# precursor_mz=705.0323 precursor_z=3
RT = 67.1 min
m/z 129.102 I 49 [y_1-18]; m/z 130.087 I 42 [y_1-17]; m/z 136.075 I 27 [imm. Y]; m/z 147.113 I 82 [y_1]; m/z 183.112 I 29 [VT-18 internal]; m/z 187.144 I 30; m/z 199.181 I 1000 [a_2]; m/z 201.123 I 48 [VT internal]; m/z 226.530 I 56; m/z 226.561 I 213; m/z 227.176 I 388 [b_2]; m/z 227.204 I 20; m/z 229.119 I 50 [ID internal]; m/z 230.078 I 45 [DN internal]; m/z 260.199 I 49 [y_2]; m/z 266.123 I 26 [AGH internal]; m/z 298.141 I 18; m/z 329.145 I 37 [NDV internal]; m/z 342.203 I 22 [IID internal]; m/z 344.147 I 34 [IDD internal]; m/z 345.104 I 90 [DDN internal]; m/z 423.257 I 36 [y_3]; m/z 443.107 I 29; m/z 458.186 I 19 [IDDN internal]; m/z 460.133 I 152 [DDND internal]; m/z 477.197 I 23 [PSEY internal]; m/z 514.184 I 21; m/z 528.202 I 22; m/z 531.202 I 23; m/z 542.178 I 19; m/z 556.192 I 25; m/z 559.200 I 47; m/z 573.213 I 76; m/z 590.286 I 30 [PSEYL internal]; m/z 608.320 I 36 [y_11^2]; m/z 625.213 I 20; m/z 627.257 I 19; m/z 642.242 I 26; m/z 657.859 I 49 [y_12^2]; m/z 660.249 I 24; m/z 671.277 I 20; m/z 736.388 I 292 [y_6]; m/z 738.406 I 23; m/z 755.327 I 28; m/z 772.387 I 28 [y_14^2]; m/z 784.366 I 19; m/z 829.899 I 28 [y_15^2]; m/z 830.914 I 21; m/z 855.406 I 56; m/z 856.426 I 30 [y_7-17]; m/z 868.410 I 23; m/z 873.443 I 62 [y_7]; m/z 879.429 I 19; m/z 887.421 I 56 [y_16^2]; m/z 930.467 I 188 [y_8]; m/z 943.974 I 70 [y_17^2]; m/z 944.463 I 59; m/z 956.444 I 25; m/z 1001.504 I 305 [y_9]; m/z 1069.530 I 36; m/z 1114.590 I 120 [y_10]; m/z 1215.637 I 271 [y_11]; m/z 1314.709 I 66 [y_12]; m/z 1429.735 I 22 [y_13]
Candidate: LIIDDNDVTIAGHPSEYLK
Estimated probability: 99%
Could also be: none in contention
PTMs: none
Molecular formula: C94H149N23O32
Monoisotopic mass: 2112.0739 Da
Error: +0.6 ppm
Bond coverage: 15 of 18
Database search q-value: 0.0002
Precursor neutral mass: 2112.075 Da
Stretches of unproven order: P14-E16

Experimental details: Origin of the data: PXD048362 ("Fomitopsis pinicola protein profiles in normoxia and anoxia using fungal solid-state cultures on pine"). Source species: Fomitopsis pinicola. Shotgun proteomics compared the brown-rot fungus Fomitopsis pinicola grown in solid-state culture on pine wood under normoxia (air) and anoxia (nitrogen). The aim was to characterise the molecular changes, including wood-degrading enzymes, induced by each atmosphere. Peptides were generated by digestion with trypsin. Source instrument: Orbitrap Exploris 480.